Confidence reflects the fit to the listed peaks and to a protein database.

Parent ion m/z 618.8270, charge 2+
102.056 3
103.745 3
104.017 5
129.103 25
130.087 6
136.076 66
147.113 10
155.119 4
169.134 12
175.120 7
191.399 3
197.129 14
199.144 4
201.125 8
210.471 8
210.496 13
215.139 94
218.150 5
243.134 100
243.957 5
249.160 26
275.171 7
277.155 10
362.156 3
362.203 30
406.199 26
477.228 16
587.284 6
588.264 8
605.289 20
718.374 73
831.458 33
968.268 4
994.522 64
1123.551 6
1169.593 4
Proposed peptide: IEYILQDSGAK
Estimated confidence: 99%
Alternative assignments: none found
Mods: none
Chemical formula: C55H89N13O19
Monoisotopic mass: 1235.6398 Da
Explained intensity: 87%
Bonds covered: 9 of 10
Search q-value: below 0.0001
Neutral mass: 1235.639 Da
Annotation: 102.056 is imm. E, 129.103 is y1-18, 130.087 is y1-17, 136.076 is imm. Y, 147.113 is y1, 201.125 is y2-17, 215.139 is a2, 218.150 is y2, 243.134 is b2, 249.160 is internal YI-28, 275.171 is y3, 277.155 is internal YI, 362.203 is y4, 406.199 is b3, 477.228 is y5, 587.284 is y6-18, 588.264 is y6-17, 605.289 is y6, 718.374 is y7, 831.458 is y8, 994.522 is y9

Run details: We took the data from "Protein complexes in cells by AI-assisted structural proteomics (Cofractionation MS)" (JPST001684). The sample comes from Bacillus subtilis subsp. subtilis str. 168. Recorded for this sample: strain: 168. Proteins were proteolysed with trypsin. Mass spectrometer used: Q Exactive.